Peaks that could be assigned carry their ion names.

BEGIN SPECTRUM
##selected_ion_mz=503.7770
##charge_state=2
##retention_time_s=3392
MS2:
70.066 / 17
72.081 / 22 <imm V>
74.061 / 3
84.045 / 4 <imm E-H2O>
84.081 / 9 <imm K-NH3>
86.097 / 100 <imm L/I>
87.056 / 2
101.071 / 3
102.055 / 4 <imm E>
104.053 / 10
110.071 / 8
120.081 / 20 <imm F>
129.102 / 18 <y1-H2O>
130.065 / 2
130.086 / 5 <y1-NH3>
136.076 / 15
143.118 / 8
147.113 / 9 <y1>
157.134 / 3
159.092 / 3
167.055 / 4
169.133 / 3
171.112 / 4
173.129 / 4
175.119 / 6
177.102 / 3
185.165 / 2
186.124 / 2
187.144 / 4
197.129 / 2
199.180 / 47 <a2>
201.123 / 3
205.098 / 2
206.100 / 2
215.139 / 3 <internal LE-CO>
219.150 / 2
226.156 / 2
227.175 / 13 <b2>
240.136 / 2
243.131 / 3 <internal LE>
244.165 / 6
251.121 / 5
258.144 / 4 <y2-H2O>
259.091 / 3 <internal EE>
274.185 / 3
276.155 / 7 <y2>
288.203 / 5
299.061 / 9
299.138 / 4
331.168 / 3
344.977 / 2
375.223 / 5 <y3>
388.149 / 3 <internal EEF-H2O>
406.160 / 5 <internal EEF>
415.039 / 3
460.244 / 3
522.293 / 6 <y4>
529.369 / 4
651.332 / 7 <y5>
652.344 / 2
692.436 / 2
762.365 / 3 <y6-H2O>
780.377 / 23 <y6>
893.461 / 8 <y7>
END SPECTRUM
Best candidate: LLEEFVEK - 99%
Molecular formula: C47H75N9O15; Theoretical neutral mass: 1005.5383 Da; Matched intensity: 66%; Neutral mass: 1005.539 Da

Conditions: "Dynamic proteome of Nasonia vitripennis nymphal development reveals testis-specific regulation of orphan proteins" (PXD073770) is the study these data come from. Species sampled: Nasonia vitripennis. The protease used was trypsin. MS/MS acquired on Q Exactive HF.